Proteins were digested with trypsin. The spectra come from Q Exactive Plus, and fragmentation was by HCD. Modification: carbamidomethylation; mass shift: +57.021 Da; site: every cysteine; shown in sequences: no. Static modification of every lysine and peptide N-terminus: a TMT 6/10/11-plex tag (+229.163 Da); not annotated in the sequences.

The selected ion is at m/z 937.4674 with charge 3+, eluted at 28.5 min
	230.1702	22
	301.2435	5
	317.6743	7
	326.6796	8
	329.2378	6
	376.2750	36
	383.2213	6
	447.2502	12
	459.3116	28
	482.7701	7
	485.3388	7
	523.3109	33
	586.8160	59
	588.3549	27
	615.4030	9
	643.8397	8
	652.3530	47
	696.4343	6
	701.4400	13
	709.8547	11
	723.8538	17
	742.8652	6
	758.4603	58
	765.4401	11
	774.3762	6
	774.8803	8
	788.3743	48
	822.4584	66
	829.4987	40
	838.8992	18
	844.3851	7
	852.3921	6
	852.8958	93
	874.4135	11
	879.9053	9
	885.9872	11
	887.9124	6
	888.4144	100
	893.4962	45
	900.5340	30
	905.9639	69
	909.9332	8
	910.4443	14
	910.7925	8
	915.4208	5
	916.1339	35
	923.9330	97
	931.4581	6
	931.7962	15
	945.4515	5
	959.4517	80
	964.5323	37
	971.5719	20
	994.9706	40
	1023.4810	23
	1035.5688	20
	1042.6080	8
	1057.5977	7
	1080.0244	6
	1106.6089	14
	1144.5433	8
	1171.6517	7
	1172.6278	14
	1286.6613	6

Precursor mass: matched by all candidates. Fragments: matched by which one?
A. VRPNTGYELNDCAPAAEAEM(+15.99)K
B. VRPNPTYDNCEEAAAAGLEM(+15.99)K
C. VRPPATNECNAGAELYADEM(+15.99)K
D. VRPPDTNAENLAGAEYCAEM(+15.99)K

(B)

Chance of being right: 99%
Fragment annotation: {"230.1702": "whole tag", "301.2435": "a1+", "317.6743": "y3-H2O++", "326.6796": "y3++", "329.2378": "b1+", "376.2750": "y1+", "383.2213": "y4++", "447.2502": "y6++", "459.3116": "y2-CH4SO+", "482.7701": "y7++", "485.3388": "b2+", "523.3109": "y2+", "586.8160": "b8++", "588.3549": "y3-CH4SO+", "643.8397": "b9++", "652.3530": "y3+", "696.4343": "b4+", "701.4400": "y4-CH4SO+", "723.8538": "b10++", "758.4603": "y5-CH4SO+", "765.4401": "y4+", "788.3743": "b11++", "822.4584": "y5+", "829.4987": "y6-CH4SO+", "844.3851": "b12-NH3++", "852.8958": "b12++", "879.9053": "b13-NH3++", "888.4144": "b13++", "893.4962": "y6+", "900.5340": "y7-CH4SO+", "915.4208": "b14-NH3++", "916.1339": "precursor-CH4SO+++", "923.9330": "b14++", "931.4581": "precursor-H2O+++", "931.7962": "precursor-NH3+++", "959.4517": "b15++", "964.5323": "y7+", "971.5719": "y8-CH4SO+", "994.9706": "b16++", "1023.4810": "b17++", "1035.5688": "y8+", "1042.6080": "y9-CH4SO+", "1057.5977": "b7+", "1080.0244": "b18++", "1106.6089": "y9+", "1144.5433": "b19++", "1171.6517": "y10-CH4SO+", "1172.6278": "b8+", "1286.6613": "b9+"}